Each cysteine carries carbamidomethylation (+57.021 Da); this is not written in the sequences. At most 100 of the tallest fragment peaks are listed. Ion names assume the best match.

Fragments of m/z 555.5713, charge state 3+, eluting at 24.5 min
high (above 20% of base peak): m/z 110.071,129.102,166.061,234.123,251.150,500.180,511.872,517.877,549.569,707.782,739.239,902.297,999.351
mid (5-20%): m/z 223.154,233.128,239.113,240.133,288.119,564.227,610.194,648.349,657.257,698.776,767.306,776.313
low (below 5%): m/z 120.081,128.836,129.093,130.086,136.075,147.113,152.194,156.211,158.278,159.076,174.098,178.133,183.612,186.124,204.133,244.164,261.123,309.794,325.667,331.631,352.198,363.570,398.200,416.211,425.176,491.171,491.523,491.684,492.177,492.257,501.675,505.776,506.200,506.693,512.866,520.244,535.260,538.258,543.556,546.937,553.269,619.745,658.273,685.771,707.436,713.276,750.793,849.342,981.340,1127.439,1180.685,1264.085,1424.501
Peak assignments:
- y4, 610.19
- y5, 739.24
- y6, 902.30
- y7, 999.35
- y7^2+, 500.18
- y8, 1127.44
- y8^2+, 564.23
- y10^2+, 657.26
- y11^2+, 707.78
- y12^2+, 776.31
- y12^3+, 517.88
- b2, 251.15
- b3, 352.20
- b5, 538.26
- y7-H2O, 981.34
- y7-H2O^2+, 491.17
- y9-H2O^2+, 619.75
- y11-H2O^2+, 698.78
- y12-H2O^2+, 767.31
- b5-H2O, 520.24
- b6-H2O, 648.35
- a2, 223.15
- precursor-H2O^3+, 549.57
- TG internal, 159.08
- HT internal, 239.11
- TGEK internal, 416.21
- HTGE internal, 425.18
- Imm-H, 110.07
- Imm-Y, 136.08
Ranked matches:
1. IHTGEKPYECN[Deamidated]RC	probable
PTMs: deamidation on N11
Formula: C68H105N21O24S2
Calculated mass: 1663.7083 Da
Share of listed intensity explained: 67%
Backbone bonds with an ion: 8 of 12
Order not fixed by the main ion series: G4-E5, C10-C13

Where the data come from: The sample derives from Homo sapiens. Fragmented using HCD.